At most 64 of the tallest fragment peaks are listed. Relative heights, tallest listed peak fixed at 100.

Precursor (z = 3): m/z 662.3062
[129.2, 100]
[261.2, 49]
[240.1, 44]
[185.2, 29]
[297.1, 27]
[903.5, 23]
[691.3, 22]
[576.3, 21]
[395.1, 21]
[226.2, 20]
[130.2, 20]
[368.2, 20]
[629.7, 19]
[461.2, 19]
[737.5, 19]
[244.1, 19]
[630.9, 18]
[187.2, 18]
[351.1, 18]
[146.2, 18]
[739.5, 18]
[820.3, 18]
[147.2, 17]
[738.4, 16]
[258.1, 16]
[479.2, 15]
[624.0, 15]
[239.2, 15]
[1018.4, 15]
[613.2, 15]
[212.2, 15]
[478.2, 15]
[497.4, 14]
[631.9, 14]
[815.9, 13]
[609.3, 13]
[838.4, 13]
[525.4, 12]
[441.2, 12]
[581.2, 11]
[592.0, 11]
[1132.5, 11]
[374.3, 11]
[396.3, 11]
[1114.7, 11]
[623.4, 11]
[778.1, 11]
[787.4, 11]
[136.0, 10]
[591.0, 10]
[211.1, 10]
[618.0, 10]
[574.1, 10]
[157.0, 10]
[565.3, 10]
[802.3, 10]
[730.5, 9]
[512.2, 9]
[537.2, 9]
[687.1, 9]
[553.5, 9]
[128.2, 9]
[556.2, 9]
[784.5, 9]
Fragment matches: 261.2 -> y2 +NK, 374.3 -> y3 +I, 461.2 -> y4 +S, 576.3 -> y5 +D, 691.3 -> y6 +D, 820.3 -> y7 +E, 244.1 -> y2-NH3, 802.3 -> y7-H2O, 1018.4 -> y9-H3PO4, 815.9 -> y15-H3PO4²⁺, 239.2 -> b2-H2O, 240.1 -> b2-NH3, 297.1 -> b3-NH3, 395.1 -> b4-H2O, 609.3 -> b6-H2O, 737.5 -> b7-H2O, 129.2 -> y1-H2O or b2²⁺, 629.7 -> precursor-H3PO4³⁺
Interpretation: QQGVTIKNDT[+79.9663]EDDSINK
Match confidence: very high
Modifications: phosphorylation on T10
Elemental formula: C77H130N23O36P
Calculated mass: 1983.8786 Da
Precursor mass error: +9.1 ppm
Matched intensity: 42%
Bonds covered: 6 of 16
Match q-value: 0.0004
From protein: ARS-binding factor 1 (ABF1, P14164)
Taxon: Saccharomyces cerevisiae

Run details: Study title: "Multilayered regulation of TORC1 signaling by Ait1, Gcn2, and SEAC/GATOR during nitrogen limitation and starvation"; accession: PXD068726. The sample originates from Saccharomyces cerevisiae. Proteins were proteolysed with trypsin. The measurements were made on Orbitrap Fusion Lumos. Fragment m/z values are accurate only to about 0.5.